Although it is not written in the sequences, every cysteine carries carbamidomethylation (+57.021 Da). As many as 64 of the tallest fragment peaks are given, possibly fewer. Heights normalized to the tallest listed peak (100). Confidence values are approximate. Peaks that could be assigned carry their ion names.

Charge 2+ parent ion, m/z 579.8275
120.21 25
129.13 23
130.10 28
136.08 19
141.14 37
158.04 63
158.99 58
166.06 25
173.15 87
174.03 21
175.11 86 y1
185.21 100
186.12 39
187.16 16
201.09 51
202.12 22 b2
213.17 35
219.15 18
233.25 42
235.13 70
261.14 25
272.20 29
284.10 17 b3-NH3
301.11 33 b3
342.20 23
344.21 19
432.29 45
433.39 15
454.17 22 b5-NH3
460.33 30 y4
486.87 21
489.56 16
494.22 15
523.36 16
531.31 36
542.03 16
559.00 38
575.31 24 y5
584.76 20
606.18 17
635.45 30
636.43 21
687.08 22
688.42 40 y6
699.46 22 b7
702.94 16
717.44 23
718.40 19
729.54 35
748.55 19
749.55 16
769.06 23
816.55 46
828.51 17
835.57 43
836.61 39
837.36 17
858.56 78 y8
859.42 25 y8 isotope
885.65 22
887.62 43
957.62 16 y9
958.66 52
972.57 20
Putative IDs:
- NSVGLLDLATR [confident, 99%]
Formula: C49H87N15O17
Calculated monoisotopic mass: 1157.6404 Da
Error: +0.0 ppm
Bond coverage: 6 of 10
Protein: Fatty-acid-CoA ligase FadD6 (fadD6, I7GER0)
Location: 9-19
Precursor neutral mass: 1157.640 Da

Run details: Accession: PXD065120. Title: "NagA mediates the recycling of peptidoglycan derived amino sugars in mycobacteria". The sample under study is from Mycolicibacterium smegmatis. Recorded for this sample: material: whole cells; medium: Middlebrook 7H9; time: mid-exponential phase (OD600 0.8); genotype: wild type. Digestion was done with trypsin. These spectra were measured on Orbitrap Fusion. Low-resolution MS/MS; allow 0.5 m/z on fragment masses.